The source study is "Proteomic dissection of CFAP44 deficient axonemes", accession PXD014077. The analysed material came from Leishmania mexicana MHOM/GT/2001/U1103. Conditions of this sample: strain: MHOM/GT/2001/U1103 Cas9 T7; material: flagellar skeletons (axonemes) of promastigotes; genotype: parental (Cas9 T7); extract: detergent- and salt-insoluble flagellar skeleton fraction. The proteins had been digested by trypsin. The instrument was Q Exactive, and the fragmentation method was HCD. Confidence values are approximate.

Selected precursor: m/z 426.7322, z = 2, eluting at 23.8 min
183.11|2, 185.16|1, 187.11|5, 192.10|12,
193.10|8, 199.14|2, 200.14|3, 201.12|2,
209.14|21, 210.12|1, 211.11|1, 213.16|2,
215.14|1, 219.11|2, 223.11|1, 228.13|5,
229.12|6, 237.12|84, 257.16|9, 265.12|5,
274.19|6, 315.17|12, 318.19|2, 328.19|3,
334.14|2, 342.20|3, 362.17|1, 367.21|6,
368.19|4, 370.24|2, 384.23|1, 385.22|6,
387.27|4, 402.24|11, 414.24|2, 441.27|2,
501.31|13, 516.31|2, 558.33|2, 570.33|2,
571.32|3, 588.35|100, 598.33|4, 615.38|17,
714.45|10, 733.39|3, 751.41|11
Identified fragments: 274.19 is y2; 402.24 is y3; 501.31 is y4; 588.35 is y5; 751.41 is y6; 265.12 is b2; 257.16 is y2-NH3; 384.23 is y3-H2O; 385.22 is y3-NH3; 570.33 is y5-H2O; 571.32 is y5-NH3; 733.39 is y6-H2O; 334.14 is b3-H2O; 237.12 is a2; 187.11 is int SV; 200.14 is int VQ-CO; 228.13 is int VQ; 315.17 is int SVQ; 414.24 is int SVQV
Best candidate: TYSVQVR - 0.99
Modifications: none
Precursor mass error: -0.3 ppm
Intensity explained: 69%
Cleavages seen: 5 of 6
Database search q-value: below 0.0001
Order not shown by the fragments: V6-R7